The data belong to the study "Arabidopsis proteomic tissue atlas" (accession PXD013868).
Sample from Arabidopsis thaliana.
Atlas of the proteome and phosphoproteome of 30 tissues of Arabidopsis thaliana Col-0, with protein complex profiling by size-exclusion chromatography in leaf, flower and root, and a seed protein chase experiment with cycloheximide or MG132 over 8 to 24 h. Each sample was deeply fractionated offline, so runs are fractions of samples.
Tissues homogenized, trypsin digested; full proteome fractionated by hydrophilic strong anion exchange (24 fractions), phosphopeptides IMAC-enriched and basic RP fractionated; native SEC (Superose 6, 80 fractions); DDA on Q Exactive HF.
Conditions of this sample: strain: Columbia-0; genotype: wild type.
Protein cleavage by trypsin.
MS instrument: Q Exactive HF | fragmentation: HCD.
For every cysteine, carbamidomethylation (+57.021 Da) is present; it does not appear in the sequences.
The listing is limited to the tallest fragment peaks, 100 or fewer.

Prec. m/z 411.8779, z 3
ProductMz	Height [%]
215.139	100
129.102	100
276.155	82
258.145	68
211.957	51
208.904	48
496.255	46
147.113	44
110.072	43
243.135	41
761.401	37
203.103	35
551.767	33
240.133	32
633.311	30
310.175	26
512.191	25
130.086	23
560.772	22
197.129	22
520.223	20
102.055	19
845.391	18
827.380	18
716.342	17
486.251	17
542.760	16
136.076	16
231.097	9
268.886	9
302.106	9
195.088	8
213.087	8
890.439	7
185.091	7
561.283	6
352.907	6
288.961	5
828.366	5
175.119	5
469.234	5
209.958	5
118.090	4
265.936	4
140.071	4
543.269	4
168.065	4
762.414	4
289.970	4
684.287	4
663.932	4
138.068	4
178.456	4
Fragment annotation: 147.11 y1 +K, 276.16 y2 +E, 520.22 y4 +ED, 633.31 y5 +L, 761.40 y6 +K, 890.44 y7 +E, 496.26 y8²⁺ +T, 560.77 y9²⁺ +E, 243.14 b2 +LE, 129.10 y1-H2O, 130.09 y1-NH3, 258.15 y2-H2O, 551.77 y9-H2O²⁺, 215.14 a2, 203.10 internal ET-CO, 213.09 internal ET-H2O, 231.10 internal ET, 102.06 Imm-E
Top candidate: LETEKLEDEK (0.99)
PTMs: none
Elemental formula: C52H88N12O22
Mass error: -1.4 ppm
Share of listed intensity explained: 61%
Backbone bonds with an ion: 8 of 9
Order not shown by the fragments: E7-D8